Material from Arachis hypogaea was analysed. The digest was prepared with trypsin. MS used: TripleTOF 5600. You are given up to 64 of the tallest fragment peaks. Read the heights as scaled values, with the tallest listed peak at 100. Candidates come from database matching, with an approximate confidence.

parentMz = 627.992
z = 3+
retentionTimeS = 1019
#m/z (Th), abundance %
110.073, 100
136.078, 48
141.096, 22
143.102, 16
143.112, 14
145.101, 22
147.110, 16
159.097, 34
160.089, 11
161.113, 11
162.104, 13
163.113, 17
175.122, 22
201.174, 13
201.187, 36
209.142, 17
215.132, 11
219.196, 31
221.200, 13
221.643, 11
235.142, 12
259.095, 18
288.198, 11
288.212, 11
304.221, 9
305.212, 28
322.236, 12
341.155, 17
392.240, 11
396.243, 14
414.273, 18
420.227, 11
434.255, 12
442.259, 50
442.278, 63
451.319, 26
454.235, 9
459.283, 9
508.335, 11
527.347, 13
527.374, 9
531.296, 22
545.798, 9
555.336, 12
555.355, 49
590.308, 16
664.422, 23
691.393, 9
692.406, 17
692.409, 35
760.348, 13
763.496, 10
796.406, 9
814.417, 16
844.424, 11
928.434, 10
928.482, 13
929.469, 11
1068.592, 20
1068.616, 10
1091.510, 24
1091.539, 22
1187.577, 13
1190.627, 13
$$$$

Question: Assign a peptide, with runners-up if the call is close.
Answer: [iTRAQ8plex]-HLHVYNWPGGELR, secure, 99%

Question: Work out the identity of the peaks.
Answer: y2 = 288.198, y5 = 531.296, y7 = 814.417, y9 = 1091.539, b1 = 442.278, b1++ = 221.643, b2 = 555.355, b3 = 692.409, b4++ = 396.243, b6 = 1068.592, y7-H2O = 796.406, a1 = 414.273, a3 = 664.422, immonium H = 110.073, immonium Y = 136.078, intact tag = 305.212

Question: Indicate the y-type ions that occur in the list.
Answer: y2, y5, y7 and y9.

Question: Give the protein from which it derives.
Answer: Methanethiol oxidase (Ahy_B04g069106, A0A444ZBQ0), residues 233 to 245 (other genes whose proteins hold it: 1).

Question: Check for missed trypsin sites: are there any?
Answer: No.